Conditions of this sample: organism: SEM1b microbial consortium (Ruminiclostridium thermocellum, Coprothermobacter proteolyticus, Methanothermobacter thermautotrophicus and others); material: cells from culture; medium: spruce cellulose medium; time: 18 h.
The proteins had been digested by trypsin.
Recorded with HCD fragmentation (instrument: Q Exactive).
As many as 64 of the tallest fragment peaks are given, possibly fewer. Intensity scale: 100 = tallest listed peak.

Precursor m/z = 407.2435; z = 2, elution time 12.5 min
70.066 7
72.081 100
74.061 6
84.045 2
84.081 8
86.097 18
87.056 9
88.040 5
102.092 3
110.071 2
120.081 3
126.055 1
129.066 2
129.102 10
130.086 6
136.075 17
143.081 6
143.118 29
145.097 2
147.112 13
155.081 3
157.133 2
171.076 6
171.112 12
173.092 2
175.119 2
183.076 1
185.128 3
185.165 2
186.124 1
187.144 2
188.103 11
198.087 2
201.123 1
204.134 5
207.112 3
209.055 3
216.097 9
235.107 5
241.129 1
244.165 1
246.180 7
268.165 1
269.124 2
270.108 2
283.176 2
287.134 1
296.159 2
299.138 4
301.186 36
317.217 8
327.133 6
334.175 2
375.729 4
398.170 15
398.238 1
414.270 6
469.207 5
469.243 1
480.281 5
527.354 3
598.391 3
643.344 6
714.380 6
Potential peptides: {"NTAILPGK": 0.99}
PTMs: none; Monoisotopic mass: 812.4756 Da; Intensity explained: 35%; Backbone bonds with an ion: 6 of 7; Order not fixed by the main ion series: N1-T2
Identified fragments: 70.066 imm P; 74.061 imm T; 84.081 imm K-17; 86.097 imm L/I; 87.056 a1; 129.102 y1-18; 130.086 y1-17; 147.112 y1; 186.124 y2-18; 188.103 a2; 198.087 b2-18; 204.134 y2; 216.097 b2; 268.165 internal LPG; 269.124 b3-18; 270.108 b3-17; 283.176 y3-18; 287.134 b3; 301.186 y3; 398.238 precursor-18^2; 414.270 y4; 527.354 y5; 598.391 y6
Further peaks fit a co-eluting peptide: VAYYAVK (2+), giving 171.112 b2; 246.180 y2; 317.217 y3; 334.175 b3; 480.281 y4; 643.344 y5; 714.380 y6